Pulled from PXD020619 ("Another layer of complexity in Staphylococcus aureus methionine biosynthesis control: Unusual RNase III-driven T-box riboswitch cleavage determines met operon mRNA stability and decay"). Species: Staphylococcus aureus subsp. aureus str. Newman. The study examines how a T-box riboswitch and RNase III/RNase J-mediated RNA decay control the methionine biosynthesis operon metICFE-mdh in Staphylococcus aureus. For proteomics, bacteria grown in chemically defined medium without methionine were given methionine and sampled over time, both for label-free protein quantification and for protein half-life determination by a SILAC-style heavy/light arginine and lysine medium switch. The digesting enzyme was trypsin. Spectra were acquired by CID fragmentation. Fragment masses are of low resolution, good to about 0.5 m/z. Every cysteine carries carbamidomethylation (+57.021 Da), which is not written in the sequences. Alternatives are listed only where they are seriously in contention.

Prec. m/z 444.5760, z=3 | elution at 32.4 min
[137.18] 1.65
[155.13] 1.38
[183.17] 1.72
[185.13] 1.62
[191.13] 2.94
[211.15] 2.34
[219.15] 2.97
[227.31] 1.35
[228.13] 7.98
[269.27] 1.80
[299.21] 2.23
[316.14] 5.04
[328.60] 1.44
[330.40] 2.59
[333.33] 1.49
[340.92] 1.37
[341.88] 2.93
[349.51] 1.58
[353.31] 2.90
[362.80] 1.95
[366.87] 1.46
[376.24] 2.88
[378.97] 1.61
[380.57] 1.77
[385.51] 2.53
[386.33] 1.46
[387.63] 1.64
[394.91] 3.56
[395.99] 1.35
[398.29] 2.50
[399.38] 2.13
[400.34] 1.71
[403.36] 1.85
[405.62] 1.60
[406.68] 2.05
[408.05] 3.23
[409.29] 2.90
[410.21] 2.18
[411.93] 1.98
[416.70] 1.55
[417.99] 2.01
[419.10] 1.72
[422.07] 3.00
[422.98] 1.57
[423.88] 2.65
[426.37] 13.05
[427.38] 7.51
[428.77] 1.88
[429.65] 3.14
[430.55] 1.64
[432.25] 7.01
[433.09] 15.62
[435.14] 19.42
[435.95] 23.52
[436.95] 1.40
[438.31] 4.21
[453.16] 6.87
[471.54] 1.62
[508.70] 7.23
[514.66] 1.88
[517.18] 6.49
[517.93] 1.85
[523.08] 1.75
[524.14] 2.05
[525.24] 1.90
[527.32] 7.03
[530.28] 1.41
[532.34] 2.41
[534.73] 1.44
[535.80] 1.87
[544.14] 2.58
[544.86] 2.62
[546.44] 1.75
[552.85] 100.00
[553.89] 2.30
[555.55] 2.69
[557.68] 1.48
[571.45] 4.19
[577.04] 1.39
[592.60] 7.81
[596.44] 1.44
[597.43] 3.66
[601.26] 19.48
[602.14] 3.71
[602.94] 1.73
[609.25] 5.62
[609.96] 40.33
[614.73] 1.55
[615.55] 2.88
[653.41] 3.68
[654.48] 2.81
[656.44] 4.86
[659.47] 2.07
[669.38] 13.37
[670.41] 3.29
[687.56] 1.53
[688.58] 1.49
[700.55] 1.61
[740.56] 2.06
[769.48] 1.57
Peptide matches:
- LNAQK[Label:13C(6)15N(2)]LEEENK[Label:13C(6)15N(2)] (near certain)
Elemental formula: C43[13C]12H94N12[15N]4O21 | Theoretical neutral mass: 1330.7063 Da | Error: -0.1 ppm | Intensity explained: 37% | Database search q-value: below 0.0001 | Protein match: ATP synthase subunit b (atpF, A6QIV1) | Position in protein: 66-76 | Precursor neutral mass: 1330.706 Da | Order not shown by the fragments: Q4-L6, E9-K11
Fragment annotation: 228.13 b2 | 299.21 b3 | 398.29 y3 | 527.32 y4 | 552.85 y9++ | 601.26 y10-H2O++ or y10-NH3++ | 609.96 y10++ | 656.44 y5